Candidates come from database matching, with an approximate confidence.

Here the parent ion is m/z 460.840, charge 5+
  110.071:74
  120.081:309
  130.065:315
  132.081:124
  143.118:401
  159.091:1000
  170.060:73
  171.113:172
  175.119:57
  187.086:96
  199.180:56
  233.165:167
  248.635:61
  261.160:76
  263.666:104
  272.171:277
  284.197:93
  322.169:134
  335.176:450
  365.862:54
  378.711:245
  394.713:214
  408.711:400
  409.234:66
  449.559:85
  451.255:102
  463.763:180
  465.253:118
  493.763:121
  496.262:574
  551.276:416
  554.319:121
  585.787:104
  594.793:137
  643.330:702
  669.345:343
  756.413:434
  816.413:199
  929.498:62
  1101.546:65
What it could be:
1) IRFHDFLGDSWGILFSHPR: almost certain, 99%
Elemental formula: C109H154N30O26
Monoisotopic mass: 2299.1651 Da
Share of listed intensity explained: 86%
Source protein: Peroxiredoxin-6 (PRDX6, P30041)
Protein positions: 23-41
Species: Homo sapiens
Residues the ladder does not order: I1-H4, G12-I13
Peak labels:
159.091 → Imm-W
643.330 → y5
496.262 → y4
335.176 → b5 2+
756.413 → y6
551.276 → b9 2+
143.118 → internal LG-CO
408.711 → b6 2+
669.345 → b5
120.081 → Imm-F
272.171 → y2
378.711 → y6 2+
816.413 → b6
463.763 → y8 2+
171.113 → internal LG
233.165 → internal FL-CO
594.793 → b10 2+
322.169 → y5 2+
493.763 → b8 2+
554.319 → b4
465.253 → b7 2+
585.787 → b10-H2O 2+
284.197 → internal GIL
261.160 → internal FL
110.071 → Imm-H
409.234 → y3
1101.546 → b9
929.498 → b7
248.635 → y4 2+
175.119 → y1

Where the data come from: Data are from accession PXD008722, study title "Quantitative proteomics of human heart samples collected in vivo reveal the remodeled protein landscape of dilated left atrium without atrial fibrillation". Species sampled: Homo sapiens. Recorded for this sample: material: right atrium biopsy; clinical group: mitral valve regurgitation; fraction: 6. Digestion: trypsin. Peptides were fragmented with HCD and the spectra were recorded on Q Exactive.